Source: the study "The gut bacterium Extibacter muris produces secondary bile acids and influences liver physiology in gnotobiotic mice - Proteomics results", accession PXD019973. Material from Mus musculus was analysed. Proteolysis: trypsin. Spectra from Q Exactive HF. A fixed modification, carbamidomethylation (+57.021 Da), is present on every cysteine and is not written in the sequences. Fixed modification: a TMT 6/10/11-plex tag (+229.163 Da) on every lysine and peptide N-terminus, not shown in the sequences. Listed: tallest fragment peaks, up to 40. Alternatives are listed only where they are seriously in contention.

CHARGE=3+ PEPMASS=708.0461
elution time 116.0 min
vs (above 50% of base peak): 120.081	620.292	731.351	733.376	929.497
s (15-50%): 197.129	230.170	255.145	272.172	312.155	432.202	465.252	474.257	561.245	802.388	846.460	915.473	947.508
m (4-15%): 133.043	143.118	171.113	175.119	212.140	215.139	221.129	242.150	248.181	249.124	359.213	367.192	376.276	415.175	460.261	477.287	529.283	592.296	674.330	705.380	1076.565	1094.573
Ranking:
#1 ETCLITFLLAGIECPR: 99%
PTMs: only the fixed ones
Chemical formula: C91[13C]4H157N22[15N]O27S2
Mass error: -0.0 ppm
Bonds covered: 15 of 15
Organism: Mus musculus
Observed mass: 2121.116 Da
Order taken from the database: none
Interpreted peaks: 120.081 (imm. F); 133.043 (imm. C(cam)); 143.118 (internal-GI-CO); 171.113 (internal-GI); 175.119 (y_1); 197.129 (internal-IT-H2O); 215.139 (internal-IT); 221.129 (internal-TF-CO); 230.170 (tag ion); 242.150 (internal-LAG); 249.124 (internal-TF); 255.145 (y_2-NH3); 272.172 (y_2); 359.213 (b_1); 415.175 (y_3-NH3); 432.202 (y_3); 460.261 (b_2); 561.245 (y_4); 592.296 (a_3); 620.292 (b_3); 674.330 (y_5); 705.380 (a_4); 731.351 (y_6); 733.376 (b_4); 802.388 (y_7); 846.460 (b_5); 915.473 (y_8); 929.497 (b_6-H2O); 947.508 (b_6); 1076.565 (b_7-H2O); 1094.573 (b_7)